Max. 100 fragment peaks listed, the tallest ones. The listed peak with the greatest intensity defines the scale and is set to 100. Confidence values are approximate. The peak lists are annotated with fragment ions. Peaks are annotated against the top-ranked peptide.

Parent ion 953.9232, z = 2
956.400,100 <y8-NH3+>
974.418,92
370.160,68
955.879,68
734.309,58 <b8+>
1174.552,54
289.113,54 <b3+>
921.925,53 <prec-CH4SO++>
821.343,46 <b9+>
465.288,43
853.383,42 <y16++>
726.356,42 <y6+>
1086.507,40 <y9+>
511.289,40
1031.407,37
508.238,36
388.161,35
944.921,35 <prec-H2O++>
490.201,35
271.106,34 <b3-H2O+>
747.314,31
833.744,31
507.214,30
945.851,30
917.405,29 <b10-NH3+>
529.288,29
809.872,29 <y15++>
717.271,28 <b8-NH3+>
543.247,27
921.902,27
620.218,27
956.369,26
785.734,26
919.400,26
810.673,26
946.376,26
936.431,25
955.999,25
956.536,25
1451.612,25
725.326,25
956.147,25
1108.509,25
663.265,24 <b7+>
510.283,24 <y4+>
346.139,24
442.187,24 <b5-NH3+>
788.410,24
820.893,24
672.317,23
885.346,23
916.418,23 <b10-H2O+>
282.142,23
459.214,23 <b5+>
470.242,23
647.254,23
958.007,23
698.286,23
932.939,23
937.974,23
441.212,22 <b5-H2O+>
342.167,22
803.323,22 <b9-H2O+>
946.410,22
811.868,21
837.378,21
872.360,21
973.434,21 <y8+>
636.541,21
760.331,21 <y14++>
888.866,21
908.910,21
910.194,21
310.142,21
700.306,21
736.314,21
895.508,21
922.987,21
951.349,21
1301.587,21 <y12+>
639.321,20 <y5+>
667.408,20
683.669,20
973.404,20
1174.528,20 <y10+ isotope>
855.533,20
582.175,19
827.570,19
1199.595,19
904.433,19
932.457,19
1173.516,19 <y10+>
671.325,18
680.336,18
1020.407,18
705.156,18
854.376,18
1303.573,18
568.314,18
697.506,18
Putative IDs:
#1 NSSVAM[+15.9949]GASLSC[+57.0215]SEYSLK | confident
Elemental formula: C77H127N21O31S2 | Monoisotopic mass: 1905.8448 Da | Mass error: -6.8 ppm | Explained intensity: 31% | Cleavages seen: 12 of 17 | Residues whose order the peaks leave open: N1-S2, S11-C12, Y15-K18

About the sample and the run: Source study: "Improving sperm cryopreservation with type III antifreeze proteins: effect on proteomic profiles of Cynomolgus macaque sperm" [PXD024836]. Sample details: organism: Macaca fascicularis; material: sperm. Enzyme used for proteolysis: trypsin. Spectra were acquired on timsTOF Pro.